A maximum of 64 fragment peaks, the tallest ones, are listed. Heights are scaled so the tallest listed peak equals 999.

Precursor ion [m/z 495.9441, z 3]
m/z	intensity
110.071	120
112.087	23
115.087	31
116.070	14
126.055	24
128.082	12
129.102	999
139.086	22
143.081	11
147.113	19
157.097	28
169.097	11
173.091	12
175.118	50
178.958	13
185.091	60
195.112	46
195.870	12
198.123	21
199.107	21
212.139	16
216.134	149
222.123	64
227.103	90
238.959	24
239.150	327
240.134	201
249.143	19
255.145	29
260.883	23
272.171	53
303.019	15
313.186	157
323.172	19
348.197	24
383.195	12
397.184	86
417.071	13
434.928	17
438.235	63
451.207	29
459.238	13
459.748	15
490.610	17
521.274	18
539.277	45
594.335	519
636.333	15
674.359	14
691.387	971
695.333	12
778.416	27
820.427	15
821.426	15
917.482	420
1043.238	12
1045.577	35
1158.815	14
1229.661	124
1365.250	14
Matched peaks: y1 at 175.12, y2 at 272.17, y4 2+ at 249.14, y5 at 594.34, y6 at 691.39, y7 at 820.43, y8 at 917.48, y9 at 1045.58, y11 at 1229.66, y2-NH3 at 255.15, y6-NH3 at 674.36, b2-H2O at 239.15, b2-NH3 at 240.13, b3-NH3 2+ at 169.10, b8-NH3 2+ at 438.24, int(PS-CO) at 157.10, int(PS) at 185.09, int(PP) at 195.11, int(SK-H2O) at 198.12, int(PE-CO) at 199.11, int(SK) at 216.13, int(PE) at 227.10, int(KPS) at 313.19, int(PPQ) at 323.17, int(PSKPE) at 539.28, int(PSKPEP) at 636.33, Imm-R-NH3 at 112.09, y7 isotope at 821.43
Hits:
  QKPSKPEPPPQPR [confident]
Precursor mass error: +0.3 ppm
Intensity explained: 67%
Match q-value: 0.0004
Neutral mass: 1484.810 Da
Order not fixed by the main ion series: Q1-K2, P3-S4, P10-Q11

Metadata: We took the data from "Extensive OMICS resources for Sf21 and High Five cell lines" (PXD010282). The study's record names Spodoptera frugiperda and Trichoplusia ni. Sample conditions: strain: Sf21; material: cells; extract: tryptic peptides, high pH reversed-phase prefractionated; method: MaxQuant Andromeda peak list, HCD FTMS. Enzyme used for proteolysis: trypsin. Charge deconvolution was applied to those fragments whose charge was readable.